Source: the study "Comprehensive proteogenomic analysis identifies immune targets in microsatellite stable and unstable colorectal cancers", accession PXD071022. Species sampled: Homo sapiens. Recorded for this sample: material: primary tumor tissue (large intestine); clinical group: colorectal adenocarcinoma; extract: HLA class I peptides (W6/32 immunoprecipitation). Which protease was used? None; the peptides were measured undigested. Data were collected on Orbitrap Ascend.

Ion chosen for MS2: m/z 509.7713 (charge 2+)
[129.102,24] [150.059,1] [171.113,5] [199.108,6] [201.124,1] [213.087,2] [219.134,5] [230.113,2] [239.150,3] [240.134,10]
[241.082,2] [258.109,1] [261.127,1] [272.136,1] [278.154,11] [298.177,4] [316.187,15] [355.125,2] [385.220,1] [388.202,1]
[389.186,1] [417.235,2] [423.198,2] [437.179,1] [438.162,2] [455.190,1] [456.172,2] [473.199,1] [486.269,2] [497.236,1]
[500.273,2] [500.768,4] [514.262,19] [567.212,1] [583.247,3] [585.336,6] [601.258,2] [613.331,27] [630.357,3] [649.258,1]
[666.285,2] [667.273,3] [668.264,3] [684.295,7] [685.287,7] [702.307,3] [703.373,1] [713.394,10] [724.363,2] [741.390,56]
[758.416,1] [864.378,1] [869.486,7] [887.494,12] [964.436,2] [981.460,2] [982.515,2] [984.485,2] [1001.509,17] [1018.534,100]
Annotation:
150.059: y(1)
261.127: y(2)-NH3
272.136: b(2)
278.154: y(2)
385.220: b(3)
388.202: y(3)-H2O
389.186: y(3)-NH3
486.269: a(4)
497.236: b(4)-NH3
500.768: precursor-H2O++
514.262: b(4)
585.336: a(5)
613.331: b(5)
713.394: a(6)
724.363: b(6)-NH3
741.390: b(6)
869.486: b(7)
1018.534: precursor
First choice: RDIEVQKM
Certainty: confident, 99%
Other contenders: none found
Mods: none; Precursor mass error: +0.3 ppm; Intensity explained: 60%; Source protein: Liprin-beta-1 (PPFIBP1, Q86W92); Protein positions: 301-308; Protein's organism: Homo sapiens; Neutral mass: 1017.528 Da; Residues whose order the peaks leave open: R1-D2
Likely interfering peptide: QENTQTPTV [z=2] - y(2) 219.134, b(2) 258.109, y(3) 316.187, y(4) 417.235, b(4) 473.199, b(5) 601.258, b(6) 702.307